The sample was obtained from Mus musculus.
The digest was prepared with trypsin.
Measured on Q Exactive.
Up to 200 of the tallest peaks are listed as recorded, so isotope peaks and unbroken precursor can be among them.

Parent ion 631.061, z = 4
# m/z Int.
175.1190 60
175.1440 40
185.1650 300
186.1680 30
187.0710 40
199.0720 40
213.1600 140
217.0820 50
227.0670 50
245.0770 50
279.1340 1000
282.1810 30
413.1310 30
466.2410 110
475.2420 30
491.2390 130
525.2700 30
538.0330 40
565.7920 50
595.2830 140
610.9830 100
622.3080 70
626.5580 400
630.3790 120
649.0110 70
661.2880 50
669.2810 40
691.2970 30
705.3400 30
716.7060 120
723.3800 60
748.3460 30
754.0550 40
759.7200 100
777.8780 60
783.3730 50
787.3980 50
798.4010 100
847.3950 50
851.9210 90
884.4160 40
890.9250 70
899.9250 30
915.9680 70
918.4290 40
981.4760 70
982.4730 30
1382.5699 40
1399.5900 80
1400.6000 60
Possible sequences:
#1 EDEGFIKEEERPLPEKEYQR: high
Matched intensity: 38%; Cleavages seen: 10 of 19; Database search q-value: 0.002; Organism: Mus musculus; Precursor neutral mass: 2520.215 Da; Order not shown by the fragments: E1-D2, G4-I6, E9-L13, P14-E15, Y18-Q19
Fragment ions: {"175.1190": "y1", "217.0820": "a2", "227.0670": "b2-H2O", "245.0770": "b2", "413.1310": "b4-H2O", "466.2410": "y3", "475.2420": "y7++", "525.2700": "y12+++", "595.2830": "y4", "610.9830": "y14+++", "626.5580": "precursor-H2O++++", "691.2970": "b6", "716.7060": "y17+++", "723.3800": "y5", "759.7200": "y18+++", "777.8780": "b13-H2O++", "787.3980": "y12++", "851.9210": "y13++", "890.9250": "b15-H2O++", "899.9250": "b15++", "915.9680": "y14++"}